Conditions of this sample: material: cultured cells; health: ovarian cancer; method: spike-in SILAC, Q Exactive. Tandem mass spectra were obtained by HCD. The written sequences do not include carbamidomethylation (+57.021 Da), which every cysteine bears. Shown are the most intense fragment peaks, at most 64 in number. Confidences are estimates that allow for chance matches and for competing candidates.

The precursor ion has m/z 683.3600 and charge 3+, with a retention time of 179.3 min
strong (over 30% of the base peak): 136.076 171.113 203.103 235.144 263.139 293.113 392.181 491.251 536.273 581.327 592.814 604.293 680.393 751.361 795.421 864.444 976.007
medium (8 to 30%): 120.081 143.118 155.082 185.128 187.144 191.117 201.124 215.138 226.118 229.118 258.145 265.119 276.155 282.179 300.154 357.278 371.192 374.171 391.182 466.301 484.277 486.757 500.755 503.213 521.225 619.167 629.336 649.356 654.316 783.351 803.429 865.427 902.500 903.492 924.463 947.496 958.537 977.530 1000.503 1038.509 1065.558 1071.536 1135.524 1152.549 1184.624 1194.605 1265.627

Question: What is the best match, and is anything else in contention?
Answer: PGAMSRPFGVALLFGGVDEK
Match probability: 0.99

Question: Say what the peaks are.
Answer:
F immonium: 120.081
b2: 155.082
b3: 226.118
y2-18: 258.145
y2: 276.155
y3: 391.182
b10^2: 500.755
b11^2: 536.273
b12^2: 592.814
y6: 604.293
b13^2: 649.356
y7: 751.361
y8: 864.444
y18^2: 947.496
y19^2: 976.007
y9: 977.530
b10: 1000.503
b11: 1071.536
b12: 1184.624

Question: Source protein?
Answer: Proteasome subunit alpha type-5 (PSMA5, P28066), residues 130 to 149.

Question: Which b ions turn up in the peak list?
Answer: b2, b3, b10, b11, b12 and b13.